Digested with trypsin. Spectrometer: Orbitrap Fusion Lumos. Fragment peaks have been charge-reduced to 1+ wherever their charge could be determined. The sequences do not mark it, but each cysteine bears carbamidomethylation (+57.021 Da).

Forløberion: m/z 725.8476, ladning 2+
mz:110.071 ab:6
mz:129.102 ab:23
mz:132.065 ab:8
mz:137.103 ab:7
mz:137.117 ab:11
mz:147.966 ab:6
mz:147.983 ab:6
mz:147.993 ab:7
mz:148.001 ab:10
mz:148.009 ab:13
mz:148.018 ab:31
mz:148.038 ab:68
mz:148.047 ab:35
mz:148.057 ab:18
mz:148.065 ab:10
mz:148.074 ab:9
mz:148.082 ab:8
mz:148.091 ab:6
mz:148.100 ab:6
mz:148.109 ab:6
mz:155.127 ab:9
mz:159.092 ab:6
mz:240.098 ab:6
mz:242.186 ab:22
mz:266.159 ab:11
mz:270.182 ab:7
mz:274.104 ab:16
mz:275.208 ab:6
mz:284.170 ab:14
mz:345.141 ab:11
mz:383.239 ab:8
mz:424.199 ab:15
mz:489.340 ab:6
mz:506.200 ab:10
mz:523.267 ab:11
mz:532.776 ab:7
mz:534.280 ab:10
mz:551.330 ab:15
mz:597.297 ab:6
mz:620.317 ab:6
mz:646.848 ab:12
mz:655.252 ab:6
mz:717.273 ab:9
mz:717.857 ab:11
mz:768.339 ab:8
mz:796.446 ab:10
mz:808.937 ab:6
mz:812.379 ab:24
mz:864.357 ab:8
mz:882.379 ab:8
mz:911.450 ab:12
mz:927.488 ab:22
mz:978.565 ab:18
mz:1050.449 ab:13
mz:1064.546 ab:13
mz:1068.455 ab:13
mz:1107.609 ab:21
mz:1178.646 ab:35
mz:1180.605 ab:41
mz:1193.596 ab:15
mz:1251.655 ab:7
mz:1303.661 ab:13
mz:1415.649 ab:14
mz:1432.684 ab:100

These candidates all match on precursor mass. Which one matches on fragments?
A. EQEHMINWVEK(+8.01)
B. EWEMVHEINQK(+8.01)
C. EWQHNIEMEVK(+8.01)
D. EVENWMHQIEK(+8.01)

A - EQEHMINWVEK(+8.01).

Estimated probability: 99%
Peak assignments:
y1 155.127
y2 284.170
y3 383.239
y6 796.446
y7 927.488
y8 1064.546
y8^2 532.776
y9 1193.596
y9^2 597.297
b5 655.252
b6 768.339
b7 882.379
b8 1068.455
y1-H2O 137.117
y2-H2O 266.159
b2-H2O 240.098
b4-H2O 506.200
b8-H2O 1050.449
imm H 110.071
imm W 159.092